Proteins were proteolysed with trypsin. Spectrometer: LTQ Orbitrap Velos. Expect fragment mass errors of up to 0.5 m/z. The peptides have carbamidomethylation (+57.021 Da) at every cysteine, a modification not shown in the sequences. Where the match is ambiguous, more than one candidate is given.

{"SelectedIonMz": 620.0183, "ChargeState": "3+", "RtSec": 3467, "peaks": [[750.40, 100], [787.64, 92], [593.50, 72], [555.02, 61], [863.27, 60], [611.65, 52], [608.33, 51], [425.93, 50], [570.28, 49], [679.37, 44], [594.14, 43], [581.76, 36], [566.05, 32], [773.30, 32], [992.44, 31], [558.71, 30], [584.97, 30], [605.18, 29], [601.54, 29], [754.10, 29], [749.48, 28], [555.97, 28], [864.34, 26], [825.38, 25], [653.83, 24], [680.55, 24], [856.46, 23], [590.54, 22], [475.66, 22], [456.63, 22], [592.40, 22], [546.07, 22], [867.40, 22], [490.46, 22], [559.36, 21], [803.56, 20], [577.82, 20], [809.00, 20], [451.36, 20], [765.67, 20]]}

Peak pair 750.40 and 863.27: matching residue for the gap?
The match is leucine or isoleucine (L/I): gap 112.87, residue mass 113.08.

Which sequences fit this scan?
* FHKLQNVQIALDYLR (confidence 99%)

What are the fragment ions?
750.40  y(6)
787.64  y(13)++
555.02  b(9)++
863.27  y(7)
679.37  y(5)
566.05  y(4)
864.34  y(7) M+1
680.55  y(5) M+1
856.46  y(14)++
590.54  b(10)++
546.07  y(9)++ or b(9)-H2O++
867.40  b(7)
451.36  y(3)